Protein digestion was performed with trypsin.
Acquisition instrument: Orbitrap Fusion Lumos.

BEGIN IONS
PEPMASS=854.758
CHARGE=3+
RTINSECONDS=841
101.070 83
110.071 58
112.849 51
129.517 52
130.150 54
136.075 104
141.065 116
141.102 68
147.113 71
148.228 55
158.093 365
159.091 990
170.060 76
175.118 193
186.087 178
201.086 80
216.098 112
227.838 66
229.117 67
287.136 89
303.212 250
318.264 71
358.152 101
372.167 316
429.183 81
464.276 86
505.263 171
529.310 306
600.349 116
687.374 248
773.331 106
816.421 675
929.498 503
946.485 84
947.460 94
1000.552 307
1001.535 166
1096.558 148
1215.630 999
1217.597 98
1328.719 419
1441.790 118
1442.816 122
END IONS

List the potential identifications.
NAWGNQSYAELISQAIESAPEKR
Confidence in the match: near certain, 99%

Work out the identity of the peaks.
175.118 y1+, 303.212 y2+, 529.310 y4+, 600.349 y5+, 687.374 y6+, 816.421 y7+, 929.498 y8+, 1000.552 y9+, 1215.630 y11+, 1328.719 y12+, 1441.790 y13+, 946.485 y17++, 186.087 b2+, 372.167 b3+, 429.183 b4+, 1001.535 y18-H2O++, 158.093 a2+, 201.086 internal-AE, 216.098 internal-QS, 287.136 internal-SQA, 358.152 internal-WGN, 101.070 imm(Q), 136.075 imm(Y), 159.091 imm(W)

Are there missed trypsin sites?
Yes, 1; the enzyme did not cut after K22.

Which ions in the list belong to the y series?
y1, y2, y4, y5, y6, y7, y8, y9, y11, y12, y13 and y17.

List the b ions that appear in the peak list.
b2, b3 and b4.

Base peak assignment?
The peak at m/z 1215.630 comes from y11+, that is, the last 11 residues (SQAIESAPEKR), charge 1+.